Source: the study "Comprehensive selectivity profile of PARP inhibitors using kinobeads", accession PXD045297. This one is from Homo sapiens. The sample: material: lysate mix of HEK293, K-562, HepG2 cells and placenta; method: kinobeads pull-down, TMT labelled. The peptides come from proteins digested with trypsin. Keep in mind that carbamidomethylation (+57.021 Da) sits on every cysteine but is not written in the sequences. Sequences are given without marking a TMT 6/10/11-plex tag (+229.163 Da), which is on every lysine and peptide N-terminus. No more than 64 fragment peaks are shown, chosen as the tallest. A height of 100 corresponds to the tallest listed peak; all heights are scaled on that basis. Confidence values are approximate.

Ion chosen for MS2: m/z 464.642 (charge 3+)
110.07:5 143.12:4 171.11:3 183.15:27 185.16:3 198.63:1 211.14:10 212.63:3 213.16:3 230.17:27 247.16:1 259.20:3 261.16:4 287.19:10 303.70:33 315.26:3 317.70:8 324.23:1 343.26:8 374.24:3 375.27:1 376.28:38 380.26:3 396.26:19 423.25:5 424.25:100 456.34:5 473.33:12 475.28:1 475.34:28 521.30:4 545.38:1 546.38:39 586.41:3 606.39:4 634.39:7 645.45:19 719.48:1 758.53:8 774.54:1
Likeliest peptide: GHPLLVAVK (prob. 99%)
Modified residues: only the fixed ones | Elemental formula: C60[13C]8H116N14[15N]2O14 | Share of listed intensity explained: 82% | Source protein: Epithelial discoidin domain-containing receptor 1 (DDR1, Q08345) | Taxon: Homo sapiens | Order taken from the database: none
Interpreted peaks: 110.07 -> imm(H), 143.12 -> internal-VA-CO, 171.11 -> internal-VA, 183.15 -> internal-PL-CO, 185.16 -> internal-LV-CO, 211.14 -> internal-PL, 212.63 -> b2++, 213.16 -> internal-LV, 230.17 -> whole tag, 259.20 -> a1, 261.16 -> b3++, 287.19 -> b1, 317.70 -> b4++, 324.23 -> internal-PLL, 374.24 -> b5++, 376.28 -> y1, 396.26 -> a2, 424.25 -> b2, 475.34 -> y2, 521.30 -> b3, 546.38 -> y3, 606.39 -> a4, 634.39 -> b4, 645.45 -> y4, 758.53 -> y5